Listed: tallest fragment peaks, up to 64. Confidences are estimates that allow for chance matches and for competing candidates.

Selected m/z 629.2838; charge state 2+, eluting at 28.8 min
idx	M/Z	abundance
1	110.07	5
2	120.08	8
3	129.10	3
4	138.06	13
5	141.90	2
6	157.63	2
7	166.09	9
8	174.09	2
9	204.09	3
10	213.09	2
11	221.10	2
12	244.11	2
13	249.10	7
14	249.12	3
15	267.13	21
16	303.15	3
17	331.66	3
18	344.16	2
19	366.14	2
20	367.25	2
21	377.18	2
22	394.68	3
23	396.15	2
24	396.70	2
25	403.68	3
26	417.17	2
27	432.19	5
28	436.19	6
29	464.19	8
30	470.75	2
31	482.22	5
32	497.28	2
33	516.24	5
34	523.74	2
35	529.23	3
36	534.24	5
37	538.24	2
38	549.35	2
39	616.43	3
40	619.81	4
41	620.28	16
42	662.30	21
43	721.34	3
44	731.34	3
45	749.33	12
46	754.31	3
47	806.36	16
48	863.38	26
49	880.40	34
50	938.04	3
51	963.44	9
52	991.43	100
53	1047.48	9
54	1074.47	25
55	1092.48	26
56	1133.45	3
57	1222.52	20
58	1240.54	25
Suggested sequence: (pyro)-QHERGASGGQTF
Match probability: 99%
Modifications: cyclisation to pyroglutamate on the N-terminus | Chemical formula: C52H76N18O19 | Theoretical neutral mass: 1256.5534 Da | Precursor mass error: -0.3 ppm | Explained intensity: 65% | Backbone bonds with an ion: 8 of 11 | Source protein: Integrator complex subunit 1 (INTS1, Q8N201) | Residues: 1293-1304 | Measured neutral mass: 1256.553 Da | Residues the ladder does not order: Q1-H2, E3-R4, G5-A6
Matched peaks: {"110.07": "imm H", "120.08": "imm F", "166.09": "y1", "221.10": "a2", "249.10": "b2", "249.12": "y2-H2O", "267.13": "y2", "331.66": "b6 2+", "344.16": "internal GGQT", "377.18": "y3-H2O", "394.68": "b8-H2O 2+", "403.68": "b8 2+", "432.19": "b9 2+", "516.24": "b4-H2O", "534.24": "b4", "538.24": "b11-NH3 2+", "620.28": "parent-H2O 2+", "662.30": "b6", "721.34": "a7", "749.33": "b7", "806.36": "b8", "863.38": "b9", "963.44": "a10", "991.43": "b10", "1074.47": "b11-H2O", "1092.48": "b11"}

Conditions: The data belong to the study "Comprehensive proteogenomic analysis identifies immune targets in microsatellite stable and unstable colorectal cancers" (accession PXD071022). Source organism: Homo sapiens. Conditions of this sample: material: primary tumor tissue (colon); clinical group: colorectal adenocarcinoma; extract: HLA class I peptides (W6/32 immunoprecipitation). Enzyme field: none; sample not digested. Instrument for these spectra: Orbitrap Ascend.